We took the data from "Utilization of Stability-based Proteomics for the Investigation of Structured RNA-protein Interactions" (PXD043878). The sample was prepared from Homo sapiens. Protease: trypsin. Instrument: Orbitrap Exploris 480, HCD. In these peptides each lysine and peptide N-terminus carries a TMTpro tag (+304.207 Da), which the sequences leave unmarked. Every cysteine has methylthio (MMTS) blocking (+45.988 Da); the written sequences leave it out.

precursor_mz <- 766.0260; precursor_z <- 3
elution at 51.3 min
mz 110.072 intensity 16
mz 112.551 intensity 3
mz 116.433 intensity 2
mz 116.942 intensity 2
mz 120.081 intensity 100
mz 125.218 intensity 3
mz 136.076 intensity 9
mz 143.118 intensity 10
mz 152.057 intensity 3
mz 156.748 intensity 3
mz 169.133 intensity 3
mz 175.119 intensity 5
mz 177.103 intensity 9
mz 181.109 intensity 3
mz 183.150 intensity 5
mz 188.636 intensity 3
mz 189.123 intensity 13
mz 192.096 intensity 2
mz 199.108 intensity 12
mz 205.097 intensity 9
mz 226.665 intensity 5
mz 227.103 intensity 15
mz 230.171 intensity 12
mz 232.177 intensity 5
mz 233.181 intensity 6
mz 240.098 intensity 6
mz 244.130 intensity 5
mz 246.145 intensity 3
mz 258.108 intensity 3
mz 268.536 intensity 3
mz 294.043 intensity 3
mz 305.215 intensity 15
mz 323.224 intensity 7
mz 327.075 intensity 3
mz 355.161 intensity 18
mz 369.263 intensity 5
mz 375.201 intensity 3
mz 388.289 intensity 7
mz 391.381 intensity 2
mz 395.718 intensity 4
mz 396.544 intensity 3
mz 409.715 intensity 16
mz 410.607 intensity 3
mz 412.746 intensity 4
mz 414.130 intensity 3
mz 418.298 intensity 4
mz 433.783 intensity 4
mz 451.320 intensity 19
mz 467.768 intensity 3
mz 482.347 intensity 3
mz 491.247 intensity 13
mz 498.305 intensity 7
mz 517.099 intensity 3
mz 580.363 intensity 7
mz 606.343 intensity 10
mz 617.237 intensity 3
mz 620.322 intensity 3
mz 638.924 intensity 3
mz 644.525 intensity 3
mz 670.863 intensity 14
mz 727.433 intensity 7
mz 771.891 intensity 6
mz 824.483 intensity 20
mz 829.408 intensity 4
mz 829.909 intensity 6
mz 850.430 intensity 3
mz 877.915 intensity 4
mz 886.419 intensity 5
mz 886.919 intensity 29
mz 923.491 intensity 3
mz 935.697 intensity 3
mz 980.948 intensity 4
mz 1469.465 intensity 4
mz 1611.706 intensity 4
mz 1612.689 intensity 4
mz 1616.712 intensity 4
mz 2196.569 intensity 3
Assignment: KEESEESDDDMGFGL (0.99)
Modifications: only the fixed ones | Elemental formula: C84[13C]14H152N18[15N]4O38S | Calculated monoisotopic mass: 2295.0710 Da | Error: -6.4 ppm | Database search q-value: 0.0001 | Specificity: one end was not made by the enzyme | Residues whose order the peaks leave open: S4-E5, S7-D8, M11-G12, G14-L15
Fragment assignments:
120.081	immonium F
189.123	y2
305.215	whole tag
369.263	b1^2+
375.201	y4-18
433.783	b2^2+
498.305	b3^2+
606.343	b5^2+
670.863	b6^2+
771.891	b8^2+
829.408	b9^2+
829.909	b9^2+ M+1
877.915	b10-18^2+
886.919	b10^2+
980.948	b12^2+